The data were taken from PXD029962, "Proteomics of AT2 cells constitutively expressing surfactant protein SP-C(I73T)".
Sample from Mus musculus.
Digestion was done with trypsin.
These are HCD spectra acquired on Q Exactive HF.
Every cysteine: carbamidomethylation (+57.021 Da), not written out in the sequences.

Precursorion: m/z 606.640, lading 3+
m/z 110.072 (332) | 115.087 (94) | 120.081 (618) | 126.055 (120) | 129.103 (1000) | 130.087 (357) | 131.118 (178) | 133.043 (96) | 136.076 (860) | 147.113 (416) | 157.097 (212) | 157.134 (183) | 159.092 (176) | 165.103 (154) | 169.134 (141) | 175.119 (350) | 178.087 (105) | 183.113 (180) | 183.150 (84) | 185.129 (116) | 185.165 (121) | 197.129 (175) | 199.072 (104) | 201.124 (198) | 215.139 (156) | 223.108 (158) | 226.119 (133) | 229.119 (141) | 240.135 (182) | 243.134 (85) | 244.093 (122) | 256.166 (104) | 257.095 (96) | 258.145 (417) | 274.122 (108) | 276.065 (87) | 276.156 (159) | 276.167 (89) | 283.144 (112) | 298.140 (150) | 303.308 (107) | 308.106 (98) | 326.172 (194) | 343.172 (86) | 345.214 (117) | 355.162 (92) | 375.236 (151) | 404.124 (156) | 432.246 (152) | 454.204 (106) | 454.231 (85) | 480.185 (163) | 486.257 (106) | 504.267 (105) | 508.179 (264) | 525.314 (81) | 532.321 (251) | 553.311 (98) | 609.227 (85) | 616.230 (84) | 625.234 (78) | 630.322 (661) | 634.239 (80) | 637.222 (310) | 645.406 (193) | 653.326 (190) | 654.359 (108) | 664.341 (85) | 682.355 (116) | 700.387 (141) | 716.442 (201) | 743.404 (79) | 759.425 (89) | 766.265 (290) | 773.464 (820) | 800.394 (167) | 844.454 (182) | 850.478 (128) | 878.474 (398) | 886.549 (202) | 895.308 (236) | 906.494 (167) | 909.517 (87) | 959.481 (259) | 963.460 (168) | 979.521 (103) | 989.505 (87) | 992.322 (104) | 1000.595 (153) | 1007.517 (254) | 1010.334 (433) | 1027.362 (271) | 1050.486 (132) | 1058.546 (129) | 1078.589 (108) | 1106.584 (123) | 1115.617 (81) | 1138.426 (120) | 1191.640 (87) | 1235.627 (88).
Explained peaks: 175.119 -> y1, 532.321 -> y4, 645.406 -> y5, 716.442 -> y6, 773.464 -> y7, 886.549 -> y8, 1000.595 -> y9, 1115.617 -> y10, 274.122 -> b2, 133.043 -> C(cam) immonium, 159.092 -> W immonium
Best match: ICDQWDNLGALTQKR
Conf.: 99%
Other possibilities: none found
Elemental formula: C77H124N24O25S; Calculated mass: 1816.8890 Da; Share of listed intensity explained: 14%; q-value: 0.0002; Observed mass: 1816.898 Da; Residues whose order the peaks leave open: I1-C2, D3-W5, T12-K14